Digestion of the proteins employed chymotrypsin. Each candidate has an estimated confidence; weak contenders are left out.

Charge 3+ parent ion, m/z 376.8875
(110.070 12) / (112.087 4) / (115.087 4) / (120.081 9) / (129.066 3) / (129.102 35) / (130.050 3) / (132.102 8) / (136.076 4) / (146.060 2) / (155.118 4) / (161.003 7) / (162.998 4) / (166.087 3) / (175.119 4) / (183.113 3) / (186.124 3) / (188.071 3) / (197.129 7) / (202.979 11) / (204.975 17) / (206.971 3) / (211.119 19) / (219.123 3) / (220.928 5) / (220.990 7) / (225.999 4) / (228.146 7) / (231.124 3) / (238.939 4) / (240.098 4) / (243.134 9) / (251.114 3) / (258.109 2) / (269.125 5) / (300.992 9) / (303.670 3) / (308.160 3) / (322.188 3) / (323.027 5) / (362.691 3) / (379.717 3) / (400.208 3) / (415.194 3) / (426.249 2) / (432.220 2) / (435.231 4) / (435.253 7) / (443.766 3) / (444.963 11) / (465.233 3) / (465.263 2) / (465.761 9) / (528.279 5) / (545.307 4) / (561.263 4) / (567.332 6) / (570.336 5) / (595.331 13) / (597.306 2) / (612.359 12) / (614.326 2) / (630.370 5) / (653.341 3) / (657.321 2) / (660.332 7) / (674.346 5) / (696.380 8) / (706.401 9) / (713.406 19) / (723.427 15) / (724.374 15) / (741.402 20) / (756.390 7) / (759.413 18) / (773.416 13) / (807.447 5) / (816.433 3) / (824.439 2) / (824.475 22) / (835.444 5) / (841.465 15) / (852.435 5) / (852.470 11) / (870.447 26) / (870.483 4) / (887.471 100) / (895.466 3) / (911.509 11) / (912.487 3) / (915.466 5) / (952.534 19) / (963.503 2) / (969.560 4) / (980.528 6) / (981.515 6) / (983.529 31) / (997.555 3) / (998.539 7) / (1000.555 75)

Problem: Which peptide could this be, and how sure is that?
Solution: KARVEREQL
How sure: 0.99
Other contenders: -

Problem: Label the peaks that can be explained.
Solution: 132.102: y1 +L | 545.307: y4 +REQ | 674.346: y5 +E | 773.416: y6 +V | 465.263: y7^2 +R | 1000.555: y8 +A | 435.253: b7^2 | 997.555: b8 +Q | 243.134: y2-NH3 | 528.279: y4-NH3 | 657.321: y5-NH3 | 756.390: y6-NH3 | 911.509: y7-H2O | 912.487: y7-NH3 | 983.529: y8-NH3 | 183.113: b2-NH3 | 723.427: b6-NH3 | 852.470: b7-NH3 | 426.249: b7-H2O^2 | 980.528: b8-NH3 | 969.560: a8 | 415.194: internal ERE | 112.087: Imm-R-NH3

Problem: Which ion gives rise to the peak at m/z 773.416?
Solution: mz=773.416; ion=y6; description=the last 6 residues (VEREQL), charge 1+